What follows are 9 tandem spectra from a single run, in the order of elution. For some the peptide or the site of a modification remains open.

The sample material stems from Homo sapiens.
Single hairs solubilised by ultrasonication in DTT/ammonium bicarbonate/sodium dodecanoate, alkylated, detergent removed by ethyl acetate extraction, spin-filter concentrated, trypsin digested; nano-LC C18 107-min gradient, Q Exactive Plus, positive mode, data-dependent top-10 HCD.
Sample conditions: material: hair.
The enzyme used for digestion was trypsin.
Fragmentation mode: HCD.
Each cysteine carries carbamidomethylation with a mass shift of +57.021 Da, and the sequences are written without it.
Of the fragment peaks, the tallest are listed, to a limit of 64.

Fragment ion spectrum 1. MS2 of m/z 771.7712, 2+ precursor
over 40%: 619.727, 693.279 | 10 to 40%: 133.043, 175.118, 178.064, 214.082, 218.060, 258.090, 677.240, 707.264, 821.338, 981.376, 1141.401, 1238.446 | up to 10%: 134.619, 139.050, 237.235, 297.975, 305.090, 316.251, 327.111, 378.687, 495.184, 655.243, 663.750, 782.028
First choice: CCSPGCQPTCCR
Est. probability: 0.90
Marked peaks: a1 (133.043) | y1 (175.118) | internal-GC (218.060) | y3 (495.184) | y5 (693.279) | y6 (821.338) | y7 (981.376)

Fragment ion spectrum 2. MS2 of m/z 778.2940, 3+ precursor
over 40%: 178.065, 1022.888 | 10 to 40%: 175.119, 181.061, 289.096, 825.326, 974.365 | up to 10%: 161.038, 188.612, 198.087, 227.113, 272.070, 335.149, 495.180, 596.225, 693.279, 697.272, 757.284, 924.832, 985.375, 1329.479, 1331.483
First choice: CQPTCCRPQCCQTTCCR
Est. probability: 0.99
Marked peaks: y1 (175.119) | b2-NH3 (272.070) | b2 (289.096) | y2 (335.149) | y3 (495.180) | y4 (596.225) | y5 (697.272) | y6 (825.326) | y14²⁺ (974.365) | y7 (985.375) | y15²⁺ (1022.888) | b10-NH3 (1331.483)

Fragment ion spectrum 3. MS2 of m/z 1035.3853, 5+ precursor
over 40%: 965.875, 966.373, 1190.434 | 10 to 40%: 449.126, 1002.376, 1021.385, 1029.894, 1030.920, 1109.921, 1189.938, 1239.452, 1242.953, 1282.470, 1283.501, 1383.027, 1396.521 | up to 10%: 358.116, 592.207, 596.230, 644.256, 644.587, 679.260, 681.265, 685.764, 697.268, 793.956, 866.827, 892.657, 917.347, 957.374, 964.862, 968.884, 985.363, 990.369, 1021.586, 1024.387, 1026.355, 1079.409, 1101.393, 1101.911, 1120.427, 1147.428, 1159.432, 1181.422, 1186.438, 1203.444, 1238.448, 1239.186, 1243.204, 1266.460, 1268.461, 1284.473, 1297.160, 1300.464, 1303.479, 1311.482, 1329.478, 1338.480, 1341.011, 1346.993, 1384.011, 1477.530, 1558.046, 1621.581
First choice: TTCCRPSCCVSSCCRPQCCQSVCCQPTCSRPSCCQTTCCR at M+3
Est. probability: 0.90
Marked peaks: internal-QCC (449.126) | b9²⁺ (592.207) | y4 (596.230) | y15³⁺ (644.256) | y15³⁺ 13C (644.587) | b5 (679.260) | y5 (697.268) | y13²⁺ (866.827) | y14²⁺ (917.347) | y15-NH3²⁺ (957.374) | y15²⁺ (965.875) | y15²⁺ 13C (966.373) | y7 (985.363) | y16-NH3²⁺ (1021.385) | y16²⁺ (1029.894) | b17²⁺ (1079.409) | y17-NH3²⁺ (1101.393) | y17²⁺ (1109.921) | b18²⁺ (1159.432) | y18-NH3²⁺ (1181.422) | y18²⁺ (1189.938) | y18²⁺ 13C (1190.434) | b19²⁺ (1239.452) | b10 (1282.470) | b20²⁺ (1303.479) | y10-H2O (1311.482) | y10 (1329.478) | b21-NH3²⁺ (1338.480) | b21²⁺ (1346.993) | b22²⁺ (1396.521)

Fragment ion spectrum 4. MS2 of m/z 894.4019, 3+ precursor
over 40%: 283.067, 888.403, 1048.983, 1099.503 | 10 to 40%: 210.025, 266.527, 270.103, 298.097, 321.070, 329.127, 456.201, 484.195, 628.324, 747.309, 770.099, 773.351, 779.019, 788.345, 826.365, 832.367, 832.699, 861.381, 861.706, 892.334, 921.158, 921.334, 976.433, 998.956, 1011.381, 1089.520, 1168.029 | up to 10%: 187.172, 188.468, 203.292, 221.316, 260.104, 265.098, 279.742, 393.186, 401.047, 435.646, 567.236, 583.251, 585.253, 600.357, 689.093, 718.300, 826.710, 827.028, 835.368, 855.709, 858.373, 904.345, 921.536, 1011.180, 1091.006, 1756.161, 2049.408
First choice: VSCHTTCYRPACVISTCPRPVC
Est. probability: 0.90
Marked peaks: y2-H2O (260.104) | b3-H2O (329.127) | a4 (456.201) | b4 (484.195) | b5-H2O (567.236) | b9²⁺ (583.251) | b5 (585.253) | y5 (628.324) | b12²⁺ (747.309) | y19³⁺ (779.019) | y6 (788.345) | y20³⁺ (832.367) | y20³⁺ 13C (832.699) | y21³⁺ (861.381) | precursor-H2O³⁺ (888.403) | y8 (976.433) | y17²⁺ (1048.983) | y9 (1089.520) | y18-NH3²⁺ (1091.006) | y18²⁺ (1099.503) | y19²⁺ (1168.029)

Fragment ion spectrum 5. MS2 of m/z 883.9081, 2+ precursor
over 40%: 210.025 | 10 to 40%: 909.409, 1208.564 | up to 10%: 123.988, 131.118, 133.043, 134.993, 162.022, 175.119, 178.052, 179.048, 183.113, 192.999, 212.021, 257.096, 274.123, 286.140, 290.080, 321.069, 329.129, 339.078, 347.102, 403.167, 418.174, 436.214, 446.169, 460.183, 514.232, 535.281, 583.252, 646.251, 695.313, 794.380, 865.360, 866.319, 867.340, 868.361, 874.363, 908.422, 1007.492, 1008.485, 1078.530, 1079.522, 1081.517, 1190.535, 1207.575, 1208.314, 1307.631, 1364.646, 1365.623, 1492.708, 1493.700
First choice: LCEGVEAVN(+0.98)VCVSSSR
Est. probability: 0.95
Marked peaks: immonium C(cam) (133.043) | y1 (175.119) | b2 (274.123) | internal-EGV (286.140) | internal-CEG (347.102) | b3 (403.167) | y4 (436.214) | internal-CEGV (446.169) | b4 (460.183) | y5 (535.281) | y6 (695.313) | y7 (794.380) | y8 (909.409) | y9 (1008.485) | y10 (1079.522) | y11-H2O (1190.535) | y11 (1208.564) | y12 (1307.631) | y13 (1364.646) | y14 (1493.700)

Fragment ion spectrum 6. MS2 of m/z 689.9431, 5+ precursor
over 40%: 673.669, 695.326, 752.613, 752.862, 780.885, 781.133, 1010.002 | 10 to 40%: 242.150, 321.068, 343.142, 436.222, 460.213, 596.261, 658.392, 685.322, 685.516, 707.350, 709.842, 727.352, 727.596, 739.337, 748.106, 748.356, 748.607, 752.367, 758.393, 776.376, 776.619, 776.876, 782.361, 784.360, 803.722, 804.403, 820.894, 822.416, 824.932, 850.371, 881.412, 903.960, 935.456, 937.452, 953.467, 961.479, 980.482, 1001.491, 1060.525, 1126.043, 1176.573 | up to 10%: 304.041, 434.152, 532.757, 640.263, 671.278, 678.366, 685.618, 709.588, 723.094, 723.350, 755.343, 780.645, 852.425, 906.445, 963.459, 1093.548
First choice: IQEASHSQVLTMTPDYQSHFRTIEELQQK at M+1
Est. probability: 0.90
Marked peaks: b2 (242.150) | y16³⁺ (673.669) | y17³⁺ (707.350) | y12²⁺ (758.393) | b8 (881.412) | y14²⁺ (903.960) | y15²⁺ (961.479) | b9-NH3 (963.459) | b9 (980.482) | y16-NH3²⁺ (1001.491) | y16²⁺ (1010.002) | y17²⁺ (1060.525) | y18²⁺ (1126.043) | y19²⁺ (1176.573)

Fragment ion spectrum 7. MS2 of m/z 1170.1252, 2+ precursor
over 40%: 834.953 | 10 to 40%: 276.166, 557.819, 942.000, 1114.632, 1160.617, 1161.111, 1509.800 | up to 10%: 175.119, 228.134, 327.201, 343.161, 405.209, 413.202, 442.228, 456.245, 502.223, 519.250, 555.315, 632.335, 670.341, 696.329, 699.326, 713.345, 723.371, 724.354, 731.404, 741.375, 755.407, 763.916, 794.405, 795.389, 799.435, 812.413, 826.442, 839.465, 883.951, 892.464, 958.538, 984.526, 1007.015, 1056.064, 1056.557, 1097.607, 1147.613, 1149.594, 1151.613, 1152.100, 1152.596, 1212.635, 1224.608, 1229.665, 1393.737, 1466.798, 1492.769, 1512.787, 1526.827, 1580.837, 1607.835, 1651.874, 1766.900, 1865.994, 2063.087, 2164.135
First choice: LNVEVDAAPTVDLNRVLNETR at M+1
Est. probability: 0.99
Marked peaks: y1 (175.119) | b2 (228.134) | y2 (276.166) | b3 (327.201) | internal-NVE (343.161) | y3 (405.209) | internal-PTVD (413.202) | internal-NVEV (442.228) | b4 (456.245) | y4-NH3 (502.223) | y4 (519.250) | b5 (555.315) | y5 (632.335) | b6 (670.341) | b7-H2O (723.371) | b7-NH3 (724.354) | y6 (731.404) | b7 (741.375) | y13-NH3²⁺ (755.407) | y13²⁺ (763.916) | b8-H2O (794.405) | b8-NH3 (795.389) | y14²⁺ (799.435) | b8 (812.413) | y15-NH3²⁺ (826.442) | y15²⁺ (834.953) | y16-NH3²⁺ (883.951) | y16²⁺ (892.464) | y17²⁺ (942.000) | y8-NH3 (984.526) | y19²⁺ (1056.064) | y19²⁺ 13C (1056.557) | y9-NH3 (1097.607) | y9 (1114.632) | precursor-H2O²⁺ (1160.617) | precursor-NH3²⁺ (1161.111) | y10-NH3 (1212.635) | b12 (1224.608) | y10 (1229.665) | y13-NH3 (1509.800) | y13 (1526.827) | y14-NH3 (1580.837) | b15 (1607.835) | y15-NH3 (1651.874) | y16-NH3 (1766.900) | b19 (2063.087) | b20 (2164.135)

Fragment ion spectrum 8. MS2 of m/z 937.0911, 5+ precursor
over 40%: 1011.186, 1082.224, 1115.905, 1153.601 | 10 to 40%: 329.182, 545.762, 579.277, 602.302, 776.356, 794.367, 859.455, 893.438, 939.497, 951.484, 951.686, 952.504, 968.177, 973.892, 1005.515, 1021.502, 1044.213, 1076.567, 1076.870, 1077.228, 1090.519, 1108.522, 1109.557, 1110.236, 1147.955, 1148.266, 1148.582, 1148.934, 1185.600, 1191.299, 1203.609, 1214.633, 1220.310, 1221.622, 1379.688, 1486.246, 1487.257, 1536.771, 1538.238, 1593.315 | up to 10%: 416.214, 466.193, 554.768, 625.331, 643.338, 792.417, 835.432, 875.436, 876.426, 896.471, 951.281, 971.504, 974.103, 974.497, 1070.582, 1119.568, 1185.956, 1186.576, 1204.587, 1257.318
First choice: YSSQLSQVQSLITNVESQLAEIRSDLERQNQEYQVLLDVR at M+2
Est. probability: 0.45
Other contenders: YSSQLSQVQSLITNVESQLAEIRSDLERQN(+0.98)QEYQVLLDVR at M+1 0.20; YSSQLSQVQSLITNVESQLAEIRSDLERQNQ(+0.98)EYQVLLDVR at M+1 0.05; YSSQLSQVQSLITNVESQLAEIRSDLERQNQEYQ(+0.98)VLLDVR at M+1 0.05
Either deamidation, or the instrument picked a heavier isotope.
Marked peaks for the first candidate: internal-SQL (329.182) | internal-SSQL (416.214) | b4 (466.193) | b5 (579.277) | b7-H2O (776.356) | b7 (794.367) | b8-H2O (875.436) | b8 (893.438) | y22³⁺ (896.471) | y24³⁺ (968.177) | y25³⁺ (1011.186) | b9 (1021.502) | y26³⁺ (1044.213) | y27³⁺ (1082.224) | b10-H2O (1090.519) | b10 (1108.522) | y28³⁺ (1115.905) | y29³⁺ (1153.601) | y30³⁺ (1191.299) | b11-H2O (1203.609) | b11-NH3 (1204.587) | y31³⁺ (1220.310) | b11 (1221.622)

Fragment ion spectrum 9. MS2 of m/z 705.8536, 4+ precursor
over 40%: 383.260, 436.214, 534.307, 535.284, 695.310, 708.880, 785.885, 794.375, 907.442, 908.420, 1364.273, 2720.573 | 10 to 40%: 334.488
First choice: RLLEGEEQRLCEGVGSVNVCVSSSR
Est. probability: 0.90
Marked peaks: y4 (436.214) | y5 (535.284) | y6 (695.310) | b13²⁺ (785.885) | y7 (794.375) | b16²⁺ (907.442) | y8 (908.420)